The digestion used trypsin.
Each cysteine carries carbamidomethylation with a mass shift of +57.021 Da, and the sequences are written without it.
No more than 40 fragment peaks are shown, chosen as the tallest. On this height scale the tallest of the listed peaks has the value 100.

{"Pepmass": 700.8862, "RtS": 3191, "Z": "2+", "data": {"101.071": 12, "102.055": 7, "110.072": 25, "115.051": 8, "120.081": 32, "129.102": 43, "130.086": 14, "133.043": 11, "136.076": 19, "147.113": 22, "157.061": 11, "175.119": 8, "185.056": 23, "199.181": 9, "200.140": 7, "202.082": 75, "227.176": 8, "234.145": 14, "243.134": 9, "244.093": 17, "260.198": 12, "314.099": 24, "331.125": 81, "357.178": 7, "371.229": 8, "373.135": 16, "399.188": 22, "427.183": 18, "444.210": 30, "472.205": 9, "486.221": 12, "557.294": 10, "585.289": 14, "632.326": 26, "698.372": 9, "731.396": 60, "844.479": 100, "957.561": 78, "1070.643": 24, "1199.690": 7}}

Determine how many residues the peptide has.
Peptide length = 12 residues.

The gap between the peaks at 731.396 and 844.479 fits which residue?
A residue mass of 113.084, that of leucine or isoleucine (L/I), matches the observed gap of 113.083.

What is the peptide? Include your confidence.
1) SNELIIVNEELK	very high

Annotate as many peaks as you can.
102.055 (E immonium) | 129.102 (y1-H2O) | 130.086 (y1-NH3) | 147.113 (y1) | 185.056 (b2-NH3) | 199.181 (LI-CO internal) | 202.082 (b2) | 227.176 (LI internal) | 243.134 (EL internal) | 244.093 (NE internal) | 260.198 (y2) | 314.099 (b3-NH3) | 331.125 (b3) | 357.178 (NEL internal) | 371.229 (y3-H2O) | 373.135 (NEE internal) | 427.183 (b4-NH3) | 444.210 (b4) | 472.205 (VNEE internal) | 486.221 (NEEL internal) | 557.294 (b5) | 632.326 (y5) | 731.396 (y6) | 844.479 (y7) | 957.561 (y8) | 1070.643 (y9) | 1199.690 (y10)